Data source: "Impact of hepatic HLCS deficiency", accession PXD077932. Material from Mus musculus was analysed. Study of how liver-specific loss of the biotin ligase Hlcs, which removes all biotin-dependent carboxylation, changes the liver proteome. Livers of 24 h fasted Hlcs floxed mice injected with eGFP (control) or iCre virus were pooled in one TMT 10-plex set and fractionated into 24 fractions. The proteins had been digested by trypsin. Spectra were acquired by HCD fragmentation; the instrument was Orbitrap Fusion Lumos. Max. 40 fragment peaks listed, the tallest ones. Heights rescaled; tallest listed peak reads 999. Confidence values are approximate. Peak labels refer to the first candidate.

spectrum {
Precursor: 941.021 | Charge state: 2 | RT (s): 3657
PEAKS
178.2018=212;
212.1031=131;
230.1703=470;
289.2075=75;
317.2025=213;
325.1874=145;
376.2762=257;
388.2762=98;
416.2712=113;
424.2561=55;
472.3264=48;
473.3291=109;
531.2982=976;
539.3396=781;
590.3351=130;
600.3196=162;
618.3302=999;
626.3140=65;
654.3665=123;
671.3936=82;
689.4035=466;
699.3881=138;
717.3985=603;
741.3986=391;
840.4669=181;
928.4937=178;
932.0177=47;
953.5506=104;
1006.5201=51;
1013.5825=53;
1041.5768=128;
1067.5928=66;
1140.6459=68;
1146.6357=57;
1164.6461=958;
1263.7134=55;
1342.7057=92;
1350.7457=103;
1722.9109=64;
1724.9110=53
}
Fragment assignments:
376.28,y1 +K[TMT6plex]
539.34,y2 +Y
654.37,y3 +D
741.40,y4 +S
840.47,y5 +V
953.55,y6 +L
1067.59,y7 +N
1164.65,y8 +P
1263.71,y9 +V
1350.75,y10 +S
317.20,b1 +[TMT6plex]-S
416.27,b2 +V
531.30,b3 +D
618.33,b4 +S
717.40,b5 +V
928.49,b7 +PN
1041.58,b8 +L
1140.65,b9 +V
1342.71,b11 +SD
1146.64,y8-H2O
600.32,b4-H2O
699.39,b5-H2O
289.21,a1
388.28,a2
590.34,a4
689.40,a5
1013.58,a8
932.02,precursor-H2O^2
212.10,internal PN
325.19,internal PNL
424.26,internal VPNL
626.31,internal PNLVSD
230.17,whole tag
What it could be:
1) [TMT6plex]-SVDSVPNLVSDYK[TMT6plex] - high, 99%
Modifications: a TMT 6/10/11-plex tag on the N-terminus and a TMT 6/10/11-plex tag on K13
Backbone bonds with an ion: 12 of 12
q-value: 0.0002
From protein: All-trans-retinol dehydrogenase [NAD(+)] ADH4 (Adh4, Q9QYY9)
Position in protein: 327-339
Organism: Mus musculus